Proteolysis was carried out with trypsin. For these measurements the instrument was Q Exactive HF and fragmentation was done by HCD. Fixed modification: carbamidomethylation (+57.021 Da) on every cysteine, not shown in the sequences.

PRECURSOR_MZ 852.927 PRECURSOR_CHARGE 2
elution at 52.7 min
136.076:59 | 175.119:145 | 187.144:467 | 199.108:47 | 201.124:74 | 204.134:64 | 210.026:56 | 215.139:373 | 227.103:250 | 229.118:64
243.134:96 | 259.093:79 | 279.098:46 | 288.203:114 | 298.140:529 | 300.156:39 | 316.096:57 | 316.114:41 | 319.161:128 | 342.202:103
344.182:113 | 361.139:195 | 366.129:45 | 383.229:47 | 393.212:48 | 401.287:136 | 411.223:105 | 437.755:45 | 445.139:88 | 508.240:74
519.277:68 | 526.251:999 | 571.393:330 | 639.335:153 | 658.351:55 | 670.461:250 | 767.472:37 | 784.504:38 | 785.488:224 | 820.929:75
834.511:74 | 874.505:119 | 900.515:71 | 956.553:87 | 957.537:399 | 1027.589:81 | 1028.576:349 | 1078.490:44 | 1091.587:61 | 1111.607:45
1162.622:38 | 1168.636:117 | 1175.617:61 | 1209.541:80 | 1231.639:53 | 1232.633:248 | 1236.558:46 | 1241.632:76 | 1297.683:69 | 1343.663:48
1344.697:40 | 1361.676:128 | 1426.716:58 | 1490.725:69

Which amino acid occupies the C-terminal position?
Arginine (R)

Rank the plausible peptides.
TLEEGM(+15.99)AGDN(+0.98)VGLLLR, 99%

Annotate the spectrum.
187.144 -> a2, 957.537 -> y9, 215.139 -> b2, 1028.576 -> y10, 571.393 -> y5, 670.461 -> y6, 1232.633 -> y12, 785.488 -> y7, 175.119 -> y1, 401.287 -> y3, 1361.676 -> y13, 1168.636 -> y12-CH4SO, 288.203 -> y2, 344.182 -> b3, 243.134 -> internal-LE, 259.093 -> internal-EE, 820.929 -> parent-CH4SO 2+, 900.515 -> y8, 1297.683 -> y13-CH4SO, 1490.725 -> y14, 1175.617 -> y11, 1426.716 -> y14-CH4SO, 1343.663 -> y13-H2O, 1111.607 -> y11-CH4SO, 316.114 -> internal-EEG

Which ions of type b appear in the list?
b2 and b3.

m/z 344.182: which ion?
Ion b3 is the peak at m/z 344.182: the first 3 residues (TLE), charge 1+.